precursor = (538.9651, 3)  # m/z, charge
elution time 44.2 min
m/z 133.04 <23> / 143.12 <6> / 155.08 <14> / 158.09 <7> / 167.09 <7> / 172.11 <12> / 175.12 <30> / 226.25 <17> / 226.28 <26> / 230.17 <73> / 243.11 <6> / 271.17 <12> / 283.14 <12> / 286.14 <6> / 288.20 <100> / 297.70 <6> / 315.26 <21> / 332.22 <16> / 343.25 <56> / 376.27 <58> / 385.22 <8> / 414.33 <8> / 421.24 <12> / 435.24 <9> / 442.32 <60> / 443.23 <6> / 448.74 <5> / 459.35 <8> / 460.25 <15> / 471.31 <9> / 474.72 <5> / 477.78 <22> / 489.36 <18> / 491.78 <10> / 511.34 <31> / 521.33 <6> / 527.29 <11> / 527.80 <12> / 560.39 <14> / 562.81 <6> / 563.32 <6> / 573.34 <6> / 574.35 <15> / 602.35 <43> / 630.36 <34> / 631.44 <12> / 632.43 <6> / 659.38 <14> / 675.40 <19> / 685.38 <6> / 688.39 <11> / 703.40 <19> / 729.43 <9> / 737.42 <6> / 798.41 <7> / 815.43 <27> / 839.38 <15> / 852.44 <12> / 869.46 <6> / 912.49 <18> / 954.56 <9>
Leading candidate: [+229.1629]-IVC[+57.0215]TPGQGLGDLR, 99%
Molecular formula: C66[13C]4H120N19[15N]O21S; Theoretical neutral mass: 1613.8762 Da; Explained intensity: 60%; Backbone bonds with an ion: 10 of 12; Protein match: Transportin-3 (TNPO3, Q9Y5L0); Organism: Homo sapiens; Order not shown by the fragments: G6-Q7, G10-D11
Labelled peaks: 175.12 [y1+], 288.20 [y2+], 460.25 [y4+], 573.34 [y5+], 630.36 [y6+], 815.43 [y8+], 912.49 [y9+], 343.25 [b1+], 442.32 [b2+], 602.35 [b3+], 703.40 [b4+], 158.09 [y1-NH3+], 271.17 [y2-NH3+], 385.22 [y3-H2O+], 443.23 [y4-NH3+], 798.41 [y8-NH3+], 685.38 [b4-H2O+], 315.26 [a1+], 414.33 [a2+], 574.35 [a3+], 675.40 [a4+], 155.08 [int PG], 283.14 [int PGQ], 286.14 [int LGD], 133.04 [imm. C(cam)], 230.17 [cleaved tag]

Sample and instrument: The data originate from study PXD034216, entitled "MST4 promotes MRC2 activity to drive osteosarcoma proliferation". The sample is from Homo sapiens. Sample details: strain: SaOS-2; material: osteosarcoma cells; tmt mix: MST4 overexpression and empty vector control, three replicates each. Protease used: trypsin. Which instrument and fragmentation? Orbitrap Fusion and HCD.